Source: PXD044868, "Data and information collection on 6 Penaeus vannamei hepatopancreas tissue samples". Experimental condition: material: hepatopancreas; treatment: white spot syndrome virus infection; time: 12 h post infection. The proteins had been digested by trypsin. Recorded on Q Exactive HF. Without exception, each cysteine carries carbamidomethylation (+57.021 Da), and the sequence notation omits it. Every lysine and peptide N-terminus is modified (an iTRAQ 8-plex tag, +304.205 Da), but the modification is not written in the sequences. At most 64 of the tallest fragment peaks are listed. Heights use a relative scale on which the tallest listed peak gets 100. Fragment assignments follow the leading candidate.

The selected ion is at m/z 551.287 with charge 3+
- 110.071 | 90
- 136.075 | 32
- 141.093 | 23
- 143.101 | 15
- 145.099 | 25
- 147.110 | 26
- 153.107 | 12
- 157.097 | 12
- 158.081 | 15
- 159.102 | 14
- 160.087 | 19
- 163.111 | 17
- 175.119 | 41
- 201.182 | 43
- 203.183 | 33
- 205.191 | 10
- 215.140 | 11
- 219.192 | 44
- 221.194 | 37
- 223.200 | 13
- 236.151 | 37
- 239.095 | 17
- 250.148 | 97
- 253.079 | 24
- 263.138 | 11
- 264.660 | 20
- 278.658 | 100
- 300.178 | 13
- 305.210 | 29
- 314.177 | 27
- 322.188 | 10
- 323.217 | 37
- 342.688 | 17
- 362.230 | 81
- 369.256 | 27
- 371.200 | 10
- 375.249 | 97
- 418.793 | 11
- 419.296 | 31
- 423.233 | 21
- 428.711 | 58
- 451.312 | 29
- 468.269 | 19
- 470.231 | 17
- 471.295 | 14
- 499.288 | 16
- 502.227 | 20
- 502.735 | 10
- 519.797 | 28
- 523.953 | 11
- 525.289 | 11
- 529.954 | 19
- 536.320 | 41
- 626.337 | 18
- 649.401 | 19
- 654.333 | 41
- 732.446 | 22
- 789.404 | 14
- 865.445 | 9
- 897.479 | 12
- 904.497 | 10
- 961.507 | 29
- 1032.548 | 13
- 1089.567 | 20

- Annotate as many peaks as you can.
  {"y1 +R": 175.119, "y2 +F": 322.188, "y3 +T": 423.233, "y4 +L": 536.320, "y5 +I": 649.401, "b1 +G": 362.230, "b2 +H": 499.288, "b2^2": 250.148, "b3^2 +G": 278.658, "b4^2 +A": 314.177, "b5^2 +G": 342.688, "b6^2 +G": 371.200, "b7^2 +D": 428.711, "b8^2 +M[Oxidation]": 502.227, "y9-CH4SO": 961.507, "y11-CH4SO": 1089.567, "a2": 471.295, "parent-CH4SO^3": 529.954, "imm. H": 110.071, "tag ion": 305.210}

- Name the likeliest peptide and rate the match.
  GHGAGGDM[Oxidation]ILTFR
Confidence in the match: 99%

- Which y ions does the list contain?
  y1, y2, y3, y4 and y5.